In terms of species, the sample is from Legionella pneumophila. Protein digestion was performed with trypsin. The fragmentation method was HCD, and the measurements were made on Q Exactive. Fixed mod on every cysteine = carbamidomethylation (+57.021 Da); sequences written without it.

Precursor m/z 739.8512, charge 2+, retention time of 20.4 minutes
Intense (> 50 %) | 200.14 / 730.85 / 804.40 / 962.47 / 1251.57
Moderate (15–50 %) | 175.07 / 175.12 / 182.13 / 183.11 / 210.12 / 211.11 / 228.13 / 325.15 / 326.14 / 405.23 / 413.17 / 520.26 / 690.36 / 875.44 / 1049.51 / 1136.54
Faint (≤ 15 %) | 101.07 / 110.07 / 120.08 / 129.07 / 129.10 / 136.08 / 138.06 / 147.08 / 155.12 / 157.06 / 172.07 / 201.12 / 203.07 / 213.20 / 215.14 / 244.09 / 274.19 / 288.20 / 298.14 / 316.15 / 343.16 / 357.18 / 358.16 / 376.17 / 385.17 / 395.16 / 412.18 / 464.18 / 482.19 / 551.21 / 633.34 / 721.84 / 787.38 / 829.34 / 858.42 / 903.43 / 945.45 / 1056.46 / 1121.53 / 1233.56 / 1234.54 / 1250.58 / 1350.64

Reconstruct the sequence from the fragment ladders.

Since the precursor at m/z 739.8512 has charge 2+, its neutral mass is 1477.688 Da.

For the y series, read from the C-terminus and start from water plus a proton (19.018):
y1 175.12: +156.10 = R
y2 274.19: +99.07 = V
y3 405.23: +131.04 = M
y4 520.26: +115.03 = D
y5 633.34: +113.08 = L/I
y6 690.36: +57.02 = G
y7 804.40: +114.04 = N
y8 875.44: +71.04 = A
y9 962.47: +87.03 = S
y10 1049.51: +87.04 = S
y11 1136.54: +87.03 = S
y12 1251.57: +115.03 = D
y13 1350.64: +99.07 = V
Gap between the last y ion and the whole peptide (MH+): 128.06 = Q

b ladder (N-terminus first), start = proton (1.007):
b2 228.13: +227.12 = perhaps A + R, or L/I + N, or Q + V (order unknown)
b3 343.16: +115.03 = D

Record: peptide QVDSSSANGIDMVR, matched; mass 1477.683 Da, calculated. The masses do not tell L from I, so that choice is not read from the ladders.

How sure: secure, 99%
Fragment matches: y1 +R = 175.12, y2 +V = 274.19, y3 +M = 405.23, y4 +D = 520.26, y5 +I = 633.34, y6 +G = 690.36, y7 +N = 804.40, y8 +A = 875.44, y9 +S = 962.47, y10 +S = 1049.51, y11 +S = 1136.54, y12 +D = 1251.57, y13 +V = 1350.64, b2 +QV = 228.13, b3 +D = 343.16, y7-NH3 = 787.38, y8-NH3 = 858.42, y9-NH3 = 945.45, y12-H2O = 1233.56, y12-NH3 = 1234.54, b2-H2O = 210.12, b2-NH3 = 211.11, b3-H2O = 325.15, b3-NH3 = 326.14, b4-H2O = 412.18, b4-NH3 = 413.17, b9-NH3 = 829.34, b11-H2O = 1056.46, a1 = 101.07, a2 = 200.14, p-H2O++ = 730.85, internal SS-CO = 147.08, internal SS-H2O = 157.06, internal NG = 172.07, internal SS = 175.07, internal DS = 203.07